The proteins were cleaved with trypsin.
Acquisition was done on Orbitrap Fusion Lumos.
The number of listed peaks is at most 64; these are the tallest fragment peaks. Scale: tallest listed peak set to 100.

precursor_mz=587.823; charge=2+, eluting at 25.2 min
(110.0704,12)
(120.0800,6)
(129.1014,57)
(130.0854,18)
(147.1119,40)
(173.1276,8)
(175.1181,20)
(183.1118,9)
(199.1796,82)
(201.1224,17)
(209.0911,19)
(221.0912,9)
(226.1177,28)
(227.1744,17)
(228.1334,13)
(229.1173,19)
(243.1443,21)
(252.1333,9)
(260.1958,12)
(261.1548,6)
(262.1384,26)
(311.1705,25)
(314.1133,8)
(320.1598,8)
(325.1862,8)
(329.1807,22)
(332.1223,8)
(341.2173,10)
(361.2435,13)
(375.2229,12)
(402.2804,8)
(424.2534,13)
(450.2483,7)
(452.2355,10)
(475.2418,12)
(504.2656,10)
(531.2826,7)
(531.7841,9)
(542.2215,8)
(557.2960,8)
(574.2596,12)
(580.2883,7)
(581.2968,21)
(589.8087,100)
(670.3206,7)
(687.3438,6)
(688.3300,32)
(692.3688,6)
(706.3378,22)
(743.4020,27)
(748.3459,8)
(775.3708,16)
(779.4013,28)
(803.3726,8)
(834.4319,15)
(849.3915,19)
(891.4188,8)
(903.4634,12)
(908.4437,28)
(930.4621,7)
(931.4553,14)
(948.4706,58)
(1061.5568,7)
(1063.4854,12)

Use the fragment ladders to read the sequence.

A neutral mass of 1173.631 Da follows from the precursor at m/z 587.823 with charge 2+.

Stepping through the y ions from the C-terminus, beginning from water plus a proton (19.018):
y1 147.1119: +128.0941 = K
y2 262.1384: +115.0265 = D
y3 375.2229: +113.0845 = L/I
y4 504.2656: +129.0427 = E
y 706.3378: +202.0722 = possibly A + M, or D + S (order not shown)
y 834.4319: +128.0941 = K
y 948.4706: +114.0387 = N
y 1061.5568: +113.0862 = L/I
Last y ion to MH+: 113.08 = L/I

Beginning at a proton (1.007), read the b ions from the N-terminus:
b2 227.1744: +226.1671 = maybe L/I + L/I
b3 341.2173: +114.0429 = N

Putting the steps together: LLNK(202.0722 Da)ELDK. This is not a full sequence. I and L are not distinguished.

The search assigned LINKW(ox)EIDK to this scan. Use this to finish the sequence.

- W(ox): calculated 202.074, observed 202.0722
Its calculated mass is 1173.639 Da, and the precursor gives 1173.631.

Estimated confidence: probable
Peak identities:
m/z 147.1119: y1
m/z 262.1384: y2
m/z 375.2229: y3
m/z 504.2656: y4
m/z 706.3378: y5
m/z 834.4319: y6
m/z 948.4706: y7
m/z 1061.5568: y8
m/z 531.2826: y8(2+)
m/z 227.1744: b2
m/z 341.2173: b3
m/z 129.1014: y1-H2O
m/z 130.0854: y1-NH3
m/z 688.3300: y5-H2O
m/z 930.4621: y7-H2O
m/z 931.4553: y7-NH3
m/z 199.1796: a2
m/z 574.2596: internal-NKW(ox)E
m/z 531.7841: y8(2+) 13C